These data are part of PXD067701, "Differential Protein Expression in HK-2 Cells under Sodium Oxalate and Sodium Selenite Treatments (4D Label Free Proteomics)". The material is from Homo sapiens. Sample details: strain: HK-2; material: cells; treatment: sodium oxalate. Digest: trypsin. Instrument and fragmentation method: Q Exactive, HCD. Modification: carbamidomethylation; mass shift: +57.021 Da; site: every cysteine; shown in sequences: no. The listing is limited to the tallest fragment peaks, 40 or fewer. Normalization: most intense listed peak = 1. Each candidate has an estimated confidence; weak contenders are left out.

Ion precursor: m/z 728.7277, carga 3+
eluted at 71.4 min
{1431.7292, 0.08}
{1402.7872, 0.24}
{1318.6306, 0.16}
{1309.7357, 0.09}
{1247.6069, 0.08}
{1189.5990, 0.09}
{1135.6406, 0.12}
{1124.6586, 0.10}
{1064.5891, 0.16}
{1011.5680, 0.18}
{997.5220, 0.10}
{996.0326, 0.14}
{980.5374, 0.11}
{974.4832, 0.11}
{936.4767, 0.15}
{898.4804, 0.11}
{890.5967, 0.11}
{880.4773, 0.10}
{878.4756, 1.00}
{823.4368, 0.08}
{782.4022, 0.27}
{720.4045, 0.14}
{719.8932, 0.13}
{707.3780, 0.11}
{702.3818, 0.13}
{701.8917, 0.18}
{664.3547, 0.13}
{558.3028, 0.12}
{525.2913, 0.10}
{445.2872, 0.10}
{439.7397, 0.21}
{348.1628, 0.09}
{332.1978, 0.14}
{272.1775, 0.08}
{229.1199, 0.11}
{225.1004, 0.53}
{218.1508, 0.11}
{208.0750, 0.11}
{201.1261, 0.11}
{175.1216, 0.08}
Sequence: SHPYSPLPGLASVPGHMALPR [probable]
Modified residues: none | Error: +13.9 ppm | Intensity explained: 53% | Backbone bonds with an ion: 8 of 20 | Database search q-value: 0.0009 | Source protein: Fos-related antigen 2 (FOSL2, P15408) | Protein positions: 79-99 | Neutral mass: 2183.161 Da | Residues the ladder does not order: S1-H2, P3-L7, P8-G9, L10-A11, S12-V13, G15-L19
Fragment matches: 175.1216 (y1), 225.1004 (b2), 272.1775 (y2), 439.7397 (y8++), 701.8917 (y14++), 702.3818 (b14++), 707.3780 (y6-NH3), 782.4022 (b7), 878.4756 (y8), 936.4767 (b9), 980.5374 (y19++), 1064.5891 (y10), 1189.5990 (b12-H2O), 1402.7872 (y14)